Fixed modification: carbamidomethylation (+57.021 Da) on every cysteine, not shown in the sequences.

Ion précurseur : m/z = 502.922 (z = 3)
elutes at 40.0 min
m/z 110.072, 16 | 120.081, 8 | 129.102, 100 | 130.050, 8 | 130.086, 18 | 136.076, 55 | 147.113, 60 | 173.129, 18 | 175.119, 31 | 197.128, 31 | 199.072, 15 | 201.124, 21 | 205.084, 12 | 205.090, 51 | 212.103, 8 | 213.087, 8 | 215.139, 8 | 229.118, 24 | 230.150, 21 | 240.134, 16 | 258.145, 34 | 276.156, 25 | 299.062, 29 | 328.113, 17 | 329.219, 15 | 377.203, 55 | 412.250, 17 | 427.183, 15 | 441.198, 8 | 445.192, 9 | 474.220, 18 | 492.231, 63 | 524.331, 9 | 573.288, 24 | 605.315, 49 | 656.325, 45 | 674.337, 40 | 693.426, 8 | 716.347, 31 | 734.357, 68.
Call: TKVDETVEIDTEK (secure)
Modifications: none
Chemical formula: C63H107N15O27
Theoretical neutral mass: 1505.7461 Da
Residues whose order the peaks leave open: T1-K2, D4-E5
Peak identities: y1-H2O (129.102), y1-NH3 (130.086), y1 (147.113), int. TV-CO (173.129), int. TV (201.124), int. VE (229.118), b2 (230.150), y2-H2O (258.145), y2 (276.156), b3 (329.219), y3 (377.203), int. VDET (445.192), y4-H2O (474.220), y4 (492.231), b5 (573.288), y5 (605.315), b6-H2O (656.325), b6 (674.337), y6-H2O (716.347), y6 (734.357)

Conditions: The proteins had been digested by trypsin. Data acquired on Q Exactive.